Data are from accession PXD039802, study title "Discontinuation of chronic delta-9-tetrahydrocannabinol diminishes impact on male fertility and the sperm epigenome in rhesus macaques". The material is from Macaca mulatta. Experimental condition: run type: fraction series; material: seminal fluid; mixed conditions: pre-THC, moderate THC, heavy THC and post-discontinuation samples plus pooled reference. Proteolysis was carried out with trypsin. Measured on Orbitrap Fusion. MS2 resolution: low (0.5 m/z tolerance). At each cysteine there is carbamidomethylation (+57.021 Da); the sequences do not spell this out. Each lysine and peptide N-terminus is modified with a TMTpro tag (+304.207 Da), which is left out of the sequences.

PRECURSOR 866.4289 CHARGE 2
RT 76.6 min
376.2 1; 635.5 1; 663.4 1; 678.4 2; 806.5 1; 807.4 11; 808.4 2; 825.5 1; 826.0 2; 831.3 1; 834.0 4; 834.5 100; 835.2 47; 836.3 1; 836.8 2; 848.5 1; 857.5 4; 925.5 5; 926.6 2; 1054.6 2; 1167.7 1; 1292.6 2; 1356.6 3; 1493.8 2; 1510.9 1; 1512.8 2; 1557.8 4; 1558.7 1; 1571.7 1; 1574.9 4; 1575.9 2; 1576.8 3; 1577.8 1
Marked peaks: b4 (663.4), y5 (678.4), y6 (807.4), y6 iso1 (808.4), precursor-H2O++ (857.5), b6 (925.5), b6 iso1 (926.6), b7 (1054.6), b8 (1167.7), y11 (1356.6), b11 (1557.8), b11 iso1 (1558.7)
Peptide call: ASSIM[Oxidation]DELFQDR, 90%
Chemical formula: C67[13C]7H119N17[15N]2O26S
Precursor mass error: -2.2 ppm
Matched intensity: 17%
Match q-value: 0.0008
Taxon: Macaca mulatta
Observed mass: 1730.843 Da